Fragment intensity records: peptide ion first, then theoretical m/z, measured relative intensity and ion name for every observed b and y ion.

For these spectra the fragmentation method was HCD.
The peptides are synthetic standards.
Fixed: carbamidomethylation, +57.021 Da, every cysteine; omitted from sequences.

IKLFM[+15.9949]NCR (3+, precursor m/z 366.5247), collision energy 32
(856.380 33.33) [y_6]
(743.296 66.65) [y_5]
(596.228 36.67) [y_4]
(502.339 5.00) [b_4]
(492.741 28.34) [y_7^2]
(449.193 100.00) [y_3]
(372.152 6.67) [y_5^2]
(355.270 8.33) [b_3]
(335.150 51.66) [y_2]
(242.186 26.66) [b_2]
(175.119 33.33) [y_1]

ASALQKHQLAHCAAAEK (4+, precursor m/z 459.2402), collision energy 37
(1235.595 7.00) [y_11]
(1098.536 18.01) [y_10]
(977.553 6.00) [b_9]
(970.477 30.00) [y_9]
(857.393 37.01) [y_8]
(802.920 10.00) [y_14^2]
(786.356 29.00) [y_7]
(746.378 7.00) [y_13^2]
(744.380 8.00) [b_14^2]
(708.862 22.00) [b_13^2]
(682.349 33.01) [y_12^2]
(673.343 7.00) [b_12^2]
(649.297 68.02) [y_6]
(618.301 54.00) [y_11^2]
(559.295 8.00) [y_15^3]
(535.616 7.00) [y_14^3]
(497.921 6.00) [y_13^3]
(489.267 42.99) [y_5]
(485.742 7.00) [y_9^2]
(472.910 6.00) [b_13^3]
(449.231 8.00) [b_12^3]
(429.200 11.00) [y_8^2]
(418.230 45.00) [y_4]
(393.682 45.00) [y_7^2]
(347.193 36.01) [y_3]
(276.155 31.01) [y_2]
(159.076 81.98) [b_2]
(147.113 100.00) [y_1]

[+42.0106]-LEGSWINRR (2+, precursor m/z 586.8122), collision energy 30
(1017.522 7.00) [y_8]
(998.505 9.00) [b_8]
(888.480 4.00) [y_7]
(744.426 2.00) [y_5]
(615.277 2.00) [b_5]
(558.347 4.00) [y_4]
(509.265 16.00) [y_8^2]
(444.744 100.00) [y_7^2]
(429.198 10.00) [b_4]
(416.233 5.00) [y_6^2]
(372.717 5.00) [y_5^2]
(342.166 15.00) [b_3]
(331.220 2.00) [y_2]
(285.145 15.00) [b_2]
(175.119 26.00) [y_1]

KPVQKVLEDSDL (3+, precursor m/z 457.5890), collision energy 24
(620.333 100.00) [b_11^2]
(562.819 7.00) [b_10^2]
(519.303 7.00) [b_9^2]
(461.790 3.00) [b_8^2]
(453.282 1.00) [b_4]
(397.268 2.00) [b_7^2]
(325.223 2.00) [b_3]
(247.129 3.00) [y_2]
(226.155 1.00) [b_2]
(132.102 21.00) [y_1]

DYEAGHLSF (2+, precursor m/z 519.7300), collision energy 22
(873.374 22.00) [b_8]
(786.342 9.00) [b_7]
(760.362 100.00) [y_7]
(673.258 3.00) [b_6]
(631.320 64.01) [y_6]
(560.283 26.00) [y_5]
(503.261 3.00) [y_4]
(479.177 7.00) [b_4]
(462.217 7.00) [y_8^2]
(437.190 5.00) [b_8^2]
(408.140 28.00) [b_3]
(380.685 4.00) [y_7^2]
(366.202 2.00) [y_3]
(279.098 64.99) [b_2]
(253.118 10.00) [y_2]
(166.086 25.00) [y_1]

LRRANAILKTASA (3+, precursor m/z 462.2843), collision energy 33
(908.579 2.38) [b_8]
(604.883 26.20) [b_11^2]
(590.351 7.14) [y_6]
(569.364 14.28) [b_10^2]
(518.841 100.00) [b_9^2]
(477.267 4.76) [y_5]
(454.793 42.85) [b_8^2]
(398.251 23.80) [b_7^2]
(341.709 7.14) [b_6^2]
(306.190 4.76) [b_5^2]
(248.124 4.76) [y_3]
(213.650 2.38) [b_3^2]
(177.087 59.52) [y_2]

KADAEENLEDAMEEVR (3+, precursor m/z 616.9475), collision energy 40
(1115.485 2.04) [b_10]
(978.420 22.45) [y_8]
(871.416 17.35) [b_8]
(849.377 57.15) [y_7]
(758.332 43.87) [b_7]
(734.350 44.89) [y_6]
(663.313 52.02) [y_5]
(644.289 22.45) [b_6]
(532.273 55.11) [y_4]
(515.246 27.55) [b_5]
(436.211 3.06) [b_8^2]
(403.230 32.66) [y_3]
(386.203 16.33) [b_4]
(332.160 3.06) [y_5^2]
(315.166 11.22) [b_3]
(274.187 57.15) [y_2]
(200.139 10.20) [b_2]
(175.119 100.00) [y_1]

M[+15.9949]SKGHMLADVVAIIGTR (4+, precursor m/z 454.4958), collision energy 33
(1086.507 3.00) [b_10]
(987.439 6.00) [b_9]
(872.412 2.00) [b_8]
(801.375 1.00) [b_7]
(688.291 5.00) [b_6]
(630.393 20.00) [y_6]
(628.810 1.00) [b_12^2]
(593.291 6.00) [b_11^2]
(559.356 18.99) [y_5]
(557.250 4.00) [b_5]
(543.757 39.99) [b_10^2]
(494.223 100.00) [b_9^2]
(446.272 64.99) [y_4]
(436.710 10.00) [b_8^2]
(401.191 7.00) [b_7^2]
(344.649 5.00) [b_6^2]
(333.188 58.01) [y_3]
(276.167 4.00) [y_2]
(235.075 1.00) [b_2]
(223.640 4.00) [y_4^2]
(175.119 15.00) [y_1]

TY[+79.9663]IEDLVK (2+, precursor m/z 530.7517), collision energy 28
(959.449 42.99) [y_7]
(914.391 2.00) [b_7]
(815.322 11.00) [b_6]
(716.419 100.00) [y_6]
(702.238 28.00) [b_5]
(603.335 36.01) [y_5]
(587.211 6.00) [b_4]
(474.292 16.00) [y_4]
(458.169 16.00) [b_3]
(359.265 16.00) [y_3]
(345.085 83.01) [b_2]
(246.181 16.00) [y_2]
(147.113 35.01) [y_1]

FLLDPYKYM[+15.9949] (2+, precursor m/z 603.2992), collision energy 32
(1058.523 2.00) [y_8]
(1040.545 2.00) [b_8]
(945.439 32.01) [y_7]
(832.355 27.00) [y_6]
(717.328 100.00) [y_5]
(620.275 11.00) [y_4]
(489.271 4.00) [b_4]
(457.212 21.00) [y_3]
(416.681 2.00) [y_6^2]
(374.244 4.00) [b_3]
(359.167 25.00) [y_5^2]
(329.117 8.00) [y_2]
(261.160 72.02) [b_2]
(166.053 4.00) [y_1]

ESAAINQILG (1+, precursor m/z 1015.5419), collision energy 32
(827.426 18.99) [b_8]
(714.342 83.01) [b_7]
(586.283 28.00) [b_6]
(472.240 50.98) [b_5]
(359.156 100.00) [b_4]
(288.119 27.00) [b_3]

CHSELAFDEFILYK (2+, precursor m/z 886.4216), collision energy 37
(1349.583 2.00) [b_11]
(1236.499 15.00) [b_10]
(1145.588 5.00) [y_9]
(1089.431 31.01) [b_9]
(960.388 14.00) [b_8]
(845.361 10.00) [b_7]
(812.455 2.00) [y_6]
(698.293 23.00) [b_6]
(627.255 20.00) [b_5]
(545.219 2.00) [b_9^2]
(536.344 7.00) [y_4]
(514.171 18.01) [b_4]
(423.260 18.99) [y_3]
(385.129 18.01) [b_3]
(310.176 37.01) [y_2]
(298.097 100.00) [b_2]
(147.113 28.00) [y_1]